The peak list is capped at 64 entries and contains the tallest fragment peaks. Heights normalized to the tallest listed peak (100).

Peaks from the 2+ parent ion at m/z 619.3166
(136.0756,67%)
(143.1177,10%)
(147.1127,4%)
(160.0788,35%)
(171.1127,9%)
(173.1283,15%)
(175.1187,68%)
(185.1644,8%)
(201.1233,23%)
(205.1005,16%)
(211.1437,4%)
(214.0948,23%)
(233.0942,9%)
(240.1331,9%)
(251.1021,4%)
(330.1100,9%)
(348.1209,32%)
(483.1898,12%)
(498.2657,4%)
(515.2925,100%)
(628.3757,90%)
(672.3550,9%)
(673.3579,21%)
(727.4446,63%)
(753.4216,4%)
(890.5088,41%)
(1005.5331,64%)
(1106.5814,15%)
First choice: MTDYVLPSGVR
Certainty: 95%
Next best: none in contention
Modifications: none | Mass error: +1.1 ppm | Cleavages seen: 7 of 10 | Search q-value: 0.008 | Measured neutral mass: 1236.619 Da | Order not fixed by the main ion series: P7-V10
Matched peaks: 175.1187 y1 | 515.2925 y5 | 628.3757 y6 | 727.4446 y7 | 890.5088 y8 | 1005.5331 y9 | 1106.5814 y10 | 233.0942 b2 | 348.1209 b3 | 498.2657 y5-NH3 | 330.1100 b3-H2O | 205.1005 a2 | 211.1437 int. LP | 136.0756 imm Y

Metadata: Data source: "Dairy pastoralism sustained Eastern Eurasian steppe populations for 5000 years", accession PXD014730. Sample conditions: organism: Homo sapiens (ancient); material: dental calculus; extract: demineralized, SP3 protein extraction. Proteolytic enzyme: trypsin. The measurements were made on Q Exactive.